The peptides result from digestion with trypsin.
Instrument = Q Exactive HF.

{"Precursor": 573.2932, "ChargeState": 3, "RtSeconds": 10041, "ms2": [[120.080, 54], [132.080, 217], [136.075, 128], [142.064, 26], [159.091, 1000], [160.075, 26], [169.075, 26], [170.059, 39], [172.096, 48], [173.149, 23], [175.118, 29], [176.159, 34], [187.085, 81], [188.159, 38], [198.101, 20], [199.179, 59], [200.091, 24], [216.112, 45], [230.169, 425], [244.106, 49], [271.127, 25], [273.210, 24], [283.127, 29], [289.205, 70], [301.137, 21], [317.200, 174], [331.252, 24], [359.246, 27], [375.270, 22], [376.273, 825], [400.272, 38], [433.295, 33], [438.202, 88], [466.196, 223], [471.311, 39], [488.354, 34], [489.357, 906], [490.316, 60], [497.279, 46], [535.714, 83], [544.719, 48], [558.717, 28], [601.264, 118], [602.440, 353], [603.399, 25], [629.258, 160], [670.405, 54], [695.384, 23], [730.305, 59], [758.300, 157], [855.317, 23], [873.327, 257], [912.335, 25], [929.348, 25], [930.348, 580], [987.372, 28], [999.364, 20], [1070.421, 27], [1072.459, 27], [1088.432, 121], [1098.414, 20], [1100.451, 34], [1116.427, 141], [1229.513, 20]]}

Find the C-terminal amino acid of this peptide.
K, lysine.

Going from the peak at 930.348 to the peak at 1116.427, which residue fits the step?
A residue mass of 186.079, that of tryptophan (W), matches the observed gap of 186.079.

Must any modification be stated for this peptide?
Modified: yes (a TMT 6/10/11-plex tag on the N-terminus, methylthio (MMTS) blocking on C2 and a TMT 6/10/11-plex tag on K10).

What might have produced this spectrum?
(tmt)-SC(mmts)YEDGWLIK(tmt) (high, 99%)

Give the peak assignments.
Imm-W = 159.091; y2 = 489.357; y1 = 376.273; b6 = 930.348; cleaved tag = 230.169; y3 = 602.440; b5 = 873.327; b2 = 466.196; b1 = 317.200; b3 = 629.258; b4 = 758.300; b7 = 1116.427; Imm-Y = 136.075; a7 = 1088.432; a3 = 601.264; a2 = 438.202; a1 = 289.205; a4 = 730.305; internal-GW = 244.106; internal-GW-CO = 216.112; y1-NH3 = 359.246; b6-H2O = 912.335; b5-H2O = 855.317; b7-H2O = 1098.414; b8 = 1229.513

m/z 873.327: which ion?
Assignment for m/z 873.327: b5, i.e. the first 5 residues (SCYED), charge 1+.